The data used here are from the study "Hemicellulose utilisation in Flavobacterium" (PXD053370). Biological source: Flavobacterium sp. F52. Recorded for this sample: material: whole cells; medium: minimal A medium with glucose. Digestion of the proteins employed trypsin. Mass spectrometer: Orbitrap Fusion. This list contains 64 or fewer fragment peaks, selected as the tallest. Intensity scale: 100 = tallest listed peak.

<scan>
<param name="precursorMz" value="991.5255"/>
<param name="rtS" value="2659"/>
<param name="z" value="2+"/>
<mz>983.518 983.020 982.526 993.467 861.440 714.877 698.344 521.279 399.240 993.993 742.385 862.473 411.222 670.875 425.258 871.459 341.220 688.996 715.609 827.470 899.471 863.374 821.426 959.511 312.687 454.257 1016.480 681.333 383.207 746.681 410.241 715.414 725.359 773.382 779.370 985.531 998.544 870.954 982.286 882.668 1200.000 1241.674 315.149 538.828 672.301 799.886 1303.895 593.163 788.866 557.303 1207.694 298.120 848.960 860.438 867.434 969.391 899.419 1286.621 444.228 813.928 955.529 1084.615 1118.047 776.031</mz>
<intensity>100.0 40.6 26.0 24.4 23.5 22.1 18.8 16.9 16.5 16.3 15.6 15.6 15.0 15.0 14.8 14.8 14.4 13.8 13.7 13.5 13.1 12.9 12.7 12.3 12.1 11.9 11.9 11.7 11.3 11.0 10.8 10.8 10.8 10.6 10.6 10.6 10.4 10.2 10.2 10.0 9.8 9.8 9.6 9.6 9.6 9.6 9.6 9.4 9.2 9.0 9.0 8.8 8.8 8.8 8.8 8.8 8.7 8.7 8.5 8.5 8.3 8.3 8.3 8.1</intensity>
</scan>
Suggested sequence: NIVTQWLEVIEMTHLR (confidence 90%)
Modifications: none
Chemical formula: C89H144N24O25S
Error: -4.6 ppm
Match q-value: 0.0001
Residues whose order the peaks leave open: N1-W6, L7-E8, I10-T13, H14-R16
What each peak is: 410.241: b4-H2O; 411.222: b4-NH3; 425.258: y3; 725.359: b6-NH3; 742.385: b6; 899.471: y7; 982.526: precursor-H2O++; 983.020: precursor-NH3++; 998.544: y8